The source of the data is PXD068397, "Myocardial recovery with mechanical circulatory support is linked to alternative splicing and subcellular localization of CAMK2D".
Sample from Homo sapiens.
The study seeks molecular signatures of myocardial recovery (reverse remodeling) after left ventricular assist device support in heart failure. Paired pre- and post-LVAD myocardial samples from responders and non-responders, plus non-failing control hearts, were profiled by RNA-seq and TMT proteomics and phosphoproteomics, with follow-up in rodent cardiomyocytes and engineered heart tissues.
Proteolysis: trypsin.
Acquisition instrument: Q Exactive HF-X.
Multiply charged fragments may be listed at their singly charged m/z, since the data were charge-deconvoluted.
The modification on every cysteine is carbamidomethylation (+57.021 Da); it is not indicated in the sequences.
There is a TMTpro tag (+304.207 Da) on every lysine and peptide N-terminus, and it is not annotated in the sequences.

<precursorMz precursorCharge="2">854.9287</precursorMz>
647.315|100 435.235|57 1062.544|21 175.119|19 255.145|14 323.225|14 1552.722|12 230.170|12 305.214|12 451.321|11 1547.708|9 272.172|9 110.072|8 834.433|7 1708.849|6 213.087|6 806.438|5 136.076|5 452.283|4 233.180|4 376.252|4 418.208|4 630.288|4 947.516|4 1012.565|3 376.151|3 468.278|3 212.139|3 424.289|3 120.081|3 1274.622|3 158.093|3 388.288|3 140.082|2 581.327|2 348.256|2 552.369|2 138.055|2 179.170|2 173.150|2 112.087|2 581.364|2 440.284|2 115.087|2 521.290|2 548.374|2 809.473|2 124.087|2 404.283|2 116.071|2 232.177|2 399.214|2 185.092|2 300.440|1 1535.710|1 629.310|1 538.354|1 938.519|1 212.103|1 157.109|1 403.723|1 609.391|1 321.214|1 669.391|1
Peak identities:
175.119 → y1
272.172 → y2
435.235 → y3
647.315 → y5
452.283 → b1
581.327 → b2
834.433 → b5
947.516 → b6
1062.544 → b7
1274.622 → b9
157.109 → y1-H2O
158.093 → y1-NH3
255.145 → y2-NH3
418.208 → y3-NH3
629.310 → y5-H2O
630.288 → y5-NH3
424.289 → a1
806.438 → a5
1708.849 → precursor
185.092 → DP-CO internal
213.087 → DP internal
376.151 → PDY internal
112.087 → immonium R-NH3
120.081 → immonium F
136.076 → immonium Y
305.214 → tag ion
Call: FED(-h2o)GVLDPDYPR - probable, 85%
PTMs: dehydration on D3
Precursor mass error: -0.0 ppm
Backbone bonds with an ion: 8 of 11
Source protein: Vitronectin (VTN, P04004)
Residues: 230-241
Protein's organism: Homo sapiens
Precursor neutral mass: 1707.843 Da